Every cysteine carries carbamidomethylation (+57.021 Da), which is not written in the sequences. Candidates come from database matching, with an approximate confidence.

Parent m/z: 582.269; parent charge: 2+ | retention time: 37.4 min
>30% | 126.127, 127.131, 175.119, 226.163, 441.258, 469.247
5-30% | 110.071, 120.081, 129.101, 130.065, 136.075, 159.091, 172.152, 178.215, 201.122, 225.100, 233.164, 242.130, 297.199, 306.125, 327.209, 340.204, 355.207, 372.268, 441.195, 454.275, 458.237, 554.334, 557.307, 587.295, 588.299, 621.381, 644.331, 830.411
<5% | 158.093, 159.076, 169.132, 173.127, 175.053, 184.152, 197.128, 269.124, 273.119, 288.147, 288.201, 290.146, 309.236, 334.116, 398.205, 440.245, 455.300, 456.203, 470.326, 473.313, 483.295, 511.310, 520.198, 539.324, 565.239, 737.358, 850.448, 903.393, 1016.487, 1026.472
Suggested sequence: M[Oxidation]WWSVPADR
Confidence in the match: very high
Competing matches: -
Molecular formula: C53H74N14O14S; Source protein: DUF885 domain-containing protein (KCV87_13425, A0AA45LBG7); Neutral mass: 1162.523 Da; Stretches of unproven order: P6-A7
Marked peaks:
175.119,y1+
830.411,y7+
644.331,y6+
458.237,y4+
306.125,a2+
159.091,immonium W
557.307,y5+
158.093,y1-NH3+
273.119,y2-NH3+
1016.487,y8+
520.198,b3+
290.146,y2+
456.203,b3-CH4SO+
334.116,b2+

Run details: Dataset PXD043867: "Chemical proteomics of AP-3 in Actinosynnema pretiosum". Material from Actinosynnema pretiosum was analysed. The sample: strain: ATCC 31280; material: mycelium cell lysate; genotype: wild type; extract: photoaffinity probe pull-down, streptavidin enrichment; tmt mix: dead-YNE control probe (126) and QG-YNE AP-3 probe (127). Digestion of the proteins employed trypsin. Spectra were acquired by HCD fragmentation; the instrument was Orbitrap Fusion Lumos.